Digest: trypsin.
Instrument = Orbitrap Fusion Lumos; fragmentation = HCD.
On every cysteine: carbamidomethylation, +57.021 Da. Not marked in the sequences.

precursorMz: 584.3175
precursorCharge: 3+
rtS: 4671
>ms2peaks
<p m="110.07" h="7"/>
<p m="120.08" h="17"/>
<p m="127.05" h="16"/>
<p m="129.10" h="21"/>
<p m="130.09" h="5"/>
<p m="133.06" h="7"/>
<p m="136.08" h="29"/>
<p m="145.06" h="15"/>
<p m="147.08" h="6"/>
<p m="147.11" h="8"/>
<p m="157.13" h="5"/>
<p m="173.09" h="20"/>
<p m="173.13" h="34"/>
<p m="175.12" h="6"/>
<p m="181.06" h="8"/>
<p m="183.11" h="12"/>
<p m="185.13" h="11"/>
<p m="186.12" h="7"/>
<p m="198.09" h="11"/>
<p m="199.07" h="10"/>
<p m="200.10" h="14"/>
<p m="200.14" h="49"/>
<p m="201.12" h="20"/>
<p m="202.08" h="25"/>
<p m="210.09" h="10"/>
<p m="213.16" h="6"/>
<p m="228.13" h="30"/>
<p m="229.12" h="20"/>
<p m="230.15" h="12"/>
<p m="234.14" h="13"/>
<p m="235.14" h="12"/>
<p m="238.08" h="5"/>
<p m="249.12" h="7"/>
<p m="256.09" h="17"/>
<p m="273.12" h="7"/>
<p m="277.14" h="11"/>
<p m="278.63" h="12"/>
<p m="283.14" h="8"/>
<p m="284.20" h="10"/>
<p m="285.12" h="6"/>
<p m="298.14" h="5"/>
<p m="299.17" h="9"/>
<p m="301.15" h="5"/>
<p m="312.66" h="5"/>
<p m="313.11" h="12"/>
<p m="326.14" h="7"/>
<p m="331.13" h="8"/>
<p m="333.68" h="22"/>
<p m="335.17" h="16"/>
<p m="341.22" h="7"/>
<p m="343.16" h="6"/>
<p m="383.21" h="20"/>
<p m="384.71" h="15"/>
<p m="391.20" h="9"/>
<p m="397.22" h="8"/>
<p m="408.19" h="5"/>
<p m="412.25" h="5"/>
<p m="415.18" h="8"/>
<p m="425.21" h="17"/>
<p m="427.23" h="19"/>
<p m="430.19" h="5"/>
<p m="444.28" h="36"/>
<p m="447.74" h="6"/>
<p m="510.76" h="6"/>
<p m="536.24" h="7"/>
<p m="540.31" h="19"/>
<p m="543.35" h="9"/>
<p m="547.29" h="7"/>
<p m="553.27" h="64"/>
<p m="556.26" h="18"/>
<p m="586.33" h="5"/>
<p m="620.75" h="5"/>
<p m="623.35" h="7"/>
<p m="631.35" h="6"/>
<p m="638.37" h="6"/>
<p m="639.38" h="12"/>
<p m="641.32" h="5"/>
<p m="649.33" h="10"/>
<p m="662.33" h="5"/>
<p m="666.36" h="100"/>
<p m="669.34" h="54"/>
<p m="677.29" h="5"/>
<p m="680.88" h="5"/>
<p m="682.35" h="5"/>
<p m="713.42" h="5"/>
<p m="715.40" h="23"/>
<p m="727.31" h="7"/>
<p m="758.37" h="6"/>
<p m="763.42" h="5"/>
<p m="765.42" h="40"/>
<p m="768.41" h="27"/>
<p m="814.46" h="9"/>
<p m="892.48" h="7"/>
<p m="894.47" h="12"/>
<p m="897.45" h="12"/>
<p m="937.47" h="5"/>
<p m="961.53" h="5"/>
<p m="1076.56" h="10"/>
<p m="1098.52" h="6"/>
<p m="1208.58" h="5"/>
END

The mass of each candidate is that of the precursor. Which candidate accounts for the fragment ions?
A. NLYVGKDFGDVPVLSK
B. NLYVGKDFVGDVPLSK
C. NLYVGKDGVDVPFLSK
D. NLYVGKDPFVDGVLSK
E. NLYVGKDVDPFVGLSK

B = NLYVGKDFVGDVPLSK. b and y ions with a match: 13 for A, 15 for B, 9 for C, 9 for D and 9 for E.

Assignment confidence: confident
Interpreted peaks:
200.14,a2
444.28,y4
228.13,b2
136.08,Y immonium
715.40,y7
129.10,y1-18
120.08,F immonium
234.14,y2
1076.56,y10
543.35,y5
814.46,y8
391.20,b3
147.11,y1
547.29,b5
631.35,y12^2+
301.15,int(GKD)
130.09,y1-17
961.53,y9
937.47,b8
680.88,y13^2+
1208.58,b11